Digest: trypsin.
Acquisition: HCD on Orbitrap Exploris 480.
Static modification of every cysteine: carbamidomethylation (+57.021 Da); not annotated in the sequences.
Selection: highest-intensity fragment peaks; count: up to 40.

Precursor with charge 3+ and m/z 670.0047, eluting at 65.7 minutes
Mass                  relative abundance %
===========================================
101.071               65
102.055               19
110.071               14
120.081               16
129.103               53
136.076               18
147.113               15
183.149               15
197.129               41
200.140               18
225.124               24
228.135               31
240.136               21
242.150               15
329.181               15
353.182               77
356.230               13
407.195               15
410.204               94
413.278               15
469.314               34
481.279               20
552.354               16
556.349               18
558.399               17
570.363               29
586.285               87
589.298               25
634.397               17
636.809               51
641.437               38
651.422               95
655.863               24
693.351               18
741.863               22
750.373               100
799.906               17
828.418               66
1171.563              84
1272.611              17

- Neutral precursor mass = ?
  2006.992 Da, i.e. (m/z − 1.00728) × 3.

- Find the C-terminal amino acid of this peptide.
  Residue: lysine (K).

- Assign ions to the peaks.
  101.071 immonium Q, 102.055 immonium E, 110.071 immonium H, 129.103 y1-H2O, 147.113 y1, 197.129 a2, 200.140 int(NL-CO), 225.124 b2, 228.135 int(NL), 242.150 int(LQ), 329.181 int(NLT), 353.182 b3, 407.195 y3, 410.204 b4, 586.285 y9^2, 636.809 y10^2, 693.351 y11^2, 741.863 y12-NH3^2, 750.373 y12^2, 799.906 y13^2, 828.418 y14^2, 1171.563 y9, 1272.611 y10

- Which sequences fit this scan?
  (pyro)-QLQGVNLTPCEKHIMEK (firm, 99%)

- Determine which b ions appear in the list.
  b2, b3 and b4.